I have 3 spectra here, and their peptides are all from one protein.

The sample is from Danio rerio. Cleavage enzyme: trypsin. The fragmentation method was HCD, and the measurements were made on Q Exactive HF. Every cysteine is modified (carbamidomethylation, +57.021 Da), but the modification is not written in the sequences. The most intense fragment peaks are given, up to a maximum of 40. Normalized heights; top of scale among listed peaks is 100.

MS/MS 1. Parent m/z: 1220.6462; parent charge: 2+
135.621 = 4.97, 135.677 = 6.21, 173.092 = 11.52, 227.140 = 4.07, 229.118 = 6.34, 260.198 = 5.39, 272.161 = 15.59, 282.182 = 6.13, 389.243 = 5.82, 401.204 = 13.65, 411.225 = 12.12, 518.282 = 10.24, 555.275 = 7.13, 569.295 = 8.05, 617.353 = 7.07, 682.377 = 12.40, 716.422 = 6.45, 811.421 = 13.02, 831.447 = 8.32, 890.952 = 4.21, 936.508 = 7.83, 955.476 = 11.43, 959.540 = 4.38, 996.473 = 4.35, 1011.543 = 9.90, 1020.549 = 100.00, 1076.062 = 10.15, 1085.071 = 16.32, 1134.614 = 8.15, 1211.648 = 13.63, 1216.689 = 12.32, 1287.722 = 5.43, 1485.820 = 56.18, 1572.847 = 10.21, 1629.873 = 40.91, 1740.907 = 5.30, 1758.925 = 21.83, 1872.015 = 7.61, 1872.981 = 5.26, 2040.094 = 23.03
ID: TAVEPALEGSPTAGSLKDVVEELK
Confidence: 99%
What each peak is: y2 +LK (260.20) | y3 +E (389.24) | y4 +E (518.28) | y5 +V (617.35) | y6 +V (716.42) | y7 +D (831.45) | y8 +K (959.54) | y11 +GSL (1216.69) | y12 +A (1287.72) | y14 +PT (1485.82) | y15 +S (1572.85) | y16 +G (1629.87) | y17 +E (1758.93) | y18 +L (1872.02) | y18 2+ (936.51) | y20 +PA (2040.09) | y20 2+ (1020.55) | y21 2+ +E (1085.07) | y22 2+ +V (1134.61) | b2 +TA (173.09) | b3 +V (272.16) | b4 +E (401.20) | b6 +PA (569.30) | b7 +L (682.38) | b8 +E (811.42) | b10 +GS (955.48) | y17-H2O (1740.91) | y20-H2O 2+ (1011.54) | y21-H2O 2+ (1076.06) | precursor-H2O 2+ (1211.65) | int. VE (229.12) | int. PAL (282.18) | int. EPAL (411.23) | int. PALEGS (555.28)

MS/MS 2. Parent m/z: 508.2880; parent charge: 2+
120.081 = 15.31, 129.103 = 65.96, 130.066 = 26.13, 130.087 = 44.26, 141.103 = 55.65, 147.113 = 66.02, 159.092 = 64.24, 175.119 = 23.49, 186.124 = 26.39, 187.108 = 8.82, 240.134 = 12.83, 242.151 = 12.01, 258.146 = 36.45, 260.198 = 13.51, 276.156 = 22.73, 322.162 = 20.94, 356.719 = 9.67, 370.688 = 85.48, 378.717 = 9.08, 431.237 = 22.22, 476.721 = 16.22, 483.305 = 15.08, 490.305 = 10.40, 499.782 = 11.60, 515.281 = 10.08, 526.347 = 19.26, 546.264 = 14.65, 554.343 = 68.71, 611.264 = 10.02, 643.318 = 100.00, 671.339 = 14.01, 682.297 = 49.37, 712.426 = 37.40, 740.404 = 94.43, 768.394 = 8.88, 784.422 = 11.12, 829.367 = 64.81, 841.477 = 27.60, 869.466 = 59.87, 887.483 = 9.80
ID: RLVNAWEK
Confidence: 98%
What each peak is: y1 +K (147.11) | y2 +E (276.16) | b4 (483.31) | b5 +A (554.34) | b7 +WE (869.47) | y1-H2O (129.10) | y1-NH3 (130.09) | y2-H2O (258.15) | a5 (526.35) | Imm-W (159.09)

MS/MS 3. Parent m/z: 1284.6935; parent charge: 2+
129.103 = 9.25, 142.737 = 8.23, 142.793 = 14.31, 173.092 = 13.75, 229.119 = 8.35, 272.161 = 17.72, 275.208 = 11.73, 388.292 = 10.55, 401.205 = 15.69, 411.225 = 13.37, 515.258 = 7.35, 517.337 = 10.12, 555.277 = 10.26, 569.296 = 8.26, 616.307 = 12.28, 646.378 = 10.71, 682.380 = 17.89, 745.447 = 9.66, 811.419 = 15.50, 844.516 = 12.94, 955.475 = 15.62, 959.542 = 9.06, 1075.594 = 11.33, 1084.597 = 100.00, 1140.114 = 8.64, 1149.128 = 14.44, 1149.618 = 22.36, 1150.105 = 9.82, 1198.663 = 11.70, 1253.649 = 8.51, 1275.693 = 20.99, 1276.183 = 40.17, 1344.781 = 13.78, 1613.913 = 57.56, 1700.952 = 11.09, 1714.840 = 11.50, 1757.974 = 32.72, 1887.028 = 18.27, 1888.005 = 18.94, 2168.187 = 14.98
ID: TAVEPALEGSPTAGSLKDVVEELKK
Confidence: 99%
What each peak is: y2 +KK (275.21) | y3 +L (388.29) | y4 +E (517.34) | y5 +E (646.38) | y6 +V (745.45) | y7 +V (844.52) | y8 +D (959.54) | y12 (1344.78) | y15 +PTA (1613.91) | y16 +S (1700.95) | y17 +G (1757.97) | y18 +E (1887.03) | y21 +PAL (2168.19) | y21 2+ (1084.60) | y22 2+ +E (1149.13) | y23 2+ +V (1198.66) | b2 +TA (173.09) | b3 +V (272.16) | b4 +E (401.21) | b6 +PA (569.30) | b7 +L (682.38) | b8 +E (811.42) | b10 +GS (955.48) | y1-H2O (129.10) | y21-H2O 2+ (1075.59) | y22-H2O 2+ (1140.11) | precursor-H2O 2+ (1275.69) | precursor-NH3 2+ (1276.18) | int. VE (229.12) | int. EPAL (411.23) | int. PALEGS (555.28)

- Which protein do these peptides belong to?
  Apolipoprotein A-II (apoa2, B3DFP9).

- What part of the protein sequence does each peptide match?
  RLVNAWEK (43-50), TAVEPALEGSPTAGSLKDVVEELK (53-76), TAVEPALEGSPTAGSLKDVVEELKK (53-77).

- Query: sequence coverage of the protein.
  33 of 141 amino acid residues (23%).